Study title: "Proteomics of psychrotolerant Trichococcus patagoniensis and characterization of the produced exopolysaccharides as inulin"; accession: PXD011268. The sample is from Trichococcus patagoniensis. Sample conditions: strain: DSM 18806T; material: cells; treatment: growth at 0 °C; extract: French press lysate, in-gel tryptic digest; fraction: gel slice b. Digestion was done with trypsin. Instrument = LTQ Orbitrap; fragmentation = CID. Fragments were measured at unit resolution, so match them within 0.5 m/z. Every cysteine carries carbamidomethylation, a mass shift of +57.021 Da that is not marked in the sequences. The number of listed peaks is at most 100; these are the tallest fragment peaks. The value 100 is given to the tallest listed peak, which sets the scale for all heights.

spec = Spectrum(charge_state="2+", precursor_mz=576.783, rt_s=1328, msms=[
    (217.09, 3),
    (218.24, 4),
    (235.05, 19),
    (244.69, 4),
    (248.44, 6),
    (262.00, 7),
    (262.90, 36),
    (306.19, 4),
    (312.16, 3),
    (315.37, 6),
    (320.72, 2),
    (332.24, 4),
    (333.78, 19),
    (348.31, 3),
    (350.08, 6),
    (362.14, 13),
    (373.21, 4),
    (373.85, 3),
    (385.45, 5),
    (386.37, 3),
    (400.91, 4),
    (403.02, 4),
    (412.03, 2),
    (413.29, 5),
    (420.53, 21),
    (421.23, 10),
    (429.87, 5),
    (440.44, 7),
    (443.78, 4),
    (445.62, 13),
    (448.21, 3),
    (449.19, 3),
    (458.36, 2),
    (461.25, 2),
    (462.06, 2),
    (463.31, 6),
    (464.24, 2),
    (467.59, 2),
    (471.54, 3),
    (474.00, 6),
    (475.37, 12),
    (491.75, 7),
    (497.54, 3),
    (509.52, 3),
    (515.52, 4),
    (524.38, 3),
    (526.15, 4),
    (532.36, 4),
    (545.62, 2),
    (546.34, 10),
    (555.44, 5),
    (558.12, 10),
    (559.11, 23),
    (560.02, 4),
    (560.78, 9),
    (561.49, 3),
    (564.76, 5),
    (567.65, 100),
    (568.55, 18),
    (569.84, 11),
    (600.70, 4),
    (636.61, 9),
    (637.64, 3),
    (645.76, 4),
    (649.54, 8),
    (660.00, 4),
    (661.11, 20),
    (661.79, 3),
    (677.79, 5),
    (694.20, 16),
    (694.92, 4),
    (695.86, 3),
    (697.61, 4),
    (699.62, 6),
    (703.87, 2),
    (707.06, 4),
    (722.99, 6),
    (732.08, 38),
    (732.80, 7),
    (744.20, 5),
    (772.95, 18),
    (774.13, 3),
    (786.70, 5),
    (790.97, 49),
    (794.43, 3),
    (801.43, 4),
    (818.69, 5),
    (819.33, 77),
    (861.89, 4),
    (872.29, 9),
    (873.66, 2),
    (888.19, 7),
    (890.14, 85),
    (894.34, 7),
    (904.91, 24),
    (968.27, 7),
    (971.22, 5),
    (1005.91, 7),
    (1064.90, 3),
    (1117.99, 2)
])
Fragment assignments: y3 +NTK = 362.14, y4 +L = 475.37, y5 +A = 546.34, y6 +D = 661.11, y7 +A = 732.08, y8 +S = 819.33, y9 +A = 890.14, y9++ = 445.62, b2 +DF = 262.90, b3 +A = 333.78, b4 +S = 421.23, b8 = 790.97, y9-H2O = 872.29, b4-H2O = 403.02, b5-H2O = 474.00, b7-H2O = 660.00, b8-H2O = 772.95, b9-NH3 = 888.19, a2 = 235.05, precursor-H2O++ = 567.65, b8-H2O iso1 = 774.13
Sequence: DFASADALNTK (99%)
Elemental formula: C49H77N13O19 | Calculated monoisotopic mass: 1151.5459 Da | Cleavages seen: 7 of 10 | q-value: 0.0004 | Protein: Glucose-6-phosphate 1-dehydrogenase (zwf, A0A2T5ILC9) | Location: 154-164 | Taxon: Trichococcus patagoniensis | Precursor neutral mass: 1151.551 Da | Order not fixed by the main ion series: D1-F2, N9-K11